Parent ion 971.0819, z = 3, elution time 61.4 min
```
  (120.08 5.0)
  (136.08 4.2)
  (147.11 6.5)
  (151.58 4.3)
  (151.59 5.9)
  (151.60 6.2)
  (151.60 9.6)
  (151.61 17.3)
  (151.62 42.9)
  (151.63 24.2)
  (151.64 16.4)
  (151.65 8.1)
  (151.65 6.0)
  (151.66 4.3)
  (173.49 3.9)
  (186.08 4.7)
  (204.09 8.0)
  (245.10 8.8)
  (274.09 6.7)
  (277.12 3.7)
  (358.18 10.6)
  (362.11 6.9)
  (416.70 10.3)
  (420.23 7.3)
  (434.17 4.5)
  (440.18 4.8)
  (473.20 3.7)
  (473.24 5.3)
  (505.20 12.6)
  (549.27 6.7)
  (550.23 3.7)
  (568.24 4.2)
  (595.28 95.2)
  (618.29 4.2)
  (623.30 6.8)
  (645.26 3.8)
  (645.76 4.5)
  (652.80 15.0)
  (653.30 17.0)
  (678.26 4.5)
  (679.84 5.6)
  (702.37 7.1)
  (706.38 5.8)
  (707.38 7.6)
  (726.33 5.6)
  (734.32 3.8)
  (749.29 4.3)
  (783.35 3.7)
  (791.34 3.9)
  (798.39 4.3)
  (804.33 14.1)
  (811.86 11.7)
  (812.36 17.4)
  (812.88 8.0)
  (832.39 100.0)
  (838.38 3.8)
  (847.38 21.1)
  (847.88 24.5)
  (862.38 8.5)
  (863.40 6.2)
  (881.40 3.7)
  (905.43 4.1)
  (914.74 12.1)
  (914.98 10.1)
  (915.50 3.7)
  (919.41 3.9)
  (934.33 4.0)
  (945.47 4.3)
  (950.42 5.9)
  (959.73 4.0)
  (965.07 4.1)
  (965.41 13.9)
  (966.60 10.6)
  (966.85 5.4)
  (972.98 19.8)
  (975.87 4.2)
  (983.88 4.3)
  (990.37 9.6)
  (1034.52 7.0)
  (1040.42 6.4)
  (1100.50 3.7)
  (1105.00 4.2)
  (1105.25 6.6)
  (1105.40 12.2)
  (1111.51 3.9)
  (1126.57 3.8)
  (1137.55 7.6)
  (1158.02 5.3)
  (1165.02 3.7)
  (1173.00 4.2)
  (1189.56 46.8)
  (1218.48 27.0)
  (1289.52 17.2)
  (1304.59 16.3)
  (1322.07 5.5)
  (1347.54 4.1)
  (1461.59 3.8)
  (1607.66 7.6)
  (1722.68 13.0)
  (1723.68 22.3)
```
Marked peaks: 120.08 imm F, 136.08 imm Y, 147.11 y1, 245.10 int. PM(ox), 277.12 b2, 358.18 int. PM(ox)I, 416.70 y7^2, 420.23 y3, 434.17 int. GNFD, 440.18 b3, 473.20 int. DPM(ox)I, 473.24 y8^2, 549.27 y4, 550.23 b4-18, 568.24 b4, 595.28 y10^2, 652.80 y11^2, 653.30 y11^2 iso1, 726.33 y12^2, 783.35 y13^2, 811.86 y14^2, 812.36 y14^2 iso1, 832.39 y7, 847.38 y15^2, 847.88 y15^2 iso1, 945.47 y8, 965.07 precursor-18^3, 965.41 precursor-17^3, 990.37 b7, 1105.40 b8, 1189.56 y10, 1218.48 b9, 1289.52 b10, 1304.59 y11, 1607.66 b13, 1722.68 b14, 1723.68 b14 iso1
Candidate: EFYQC(cam)DFDIAGNFDPM(ox)IPDAEC(cam)LK (confidence 99%)
PTMs: carbamidomethylation on C5, oxidation on M16 and carbamidomethylation on C22 | Bond coverage: 16 of 23 | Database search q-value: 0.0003 | From protein: Histidine--tRNA ligase, cytoplasmic (HARS1, P12081) | Position in protein: 170-193 | Protein's organism: Homo sapiens | Neutral mass: 2910.224 Da | Order taken from the database: E1-F2, C5-F7, P15-M16, P18-A20, C22-L23

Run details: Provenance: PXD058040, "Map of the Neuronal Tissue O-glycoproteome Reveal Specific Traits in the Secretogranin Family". This sample is of Homo sapiens origin. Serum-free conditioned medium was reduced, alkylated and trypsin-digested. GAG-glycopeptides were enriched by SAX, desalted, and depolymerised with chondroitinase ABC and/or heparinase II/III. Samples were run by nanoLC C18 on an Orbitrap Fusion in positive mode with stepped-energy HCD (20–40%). Sample conditions: strain: SH-SY5Y; material: conditioned culture medium (secretome); genotype: wild type; medium: serum-free RPMI. The digest was prepared with trypsin. How were the spectra acquired? On Orbitrap Fusion, using HCD.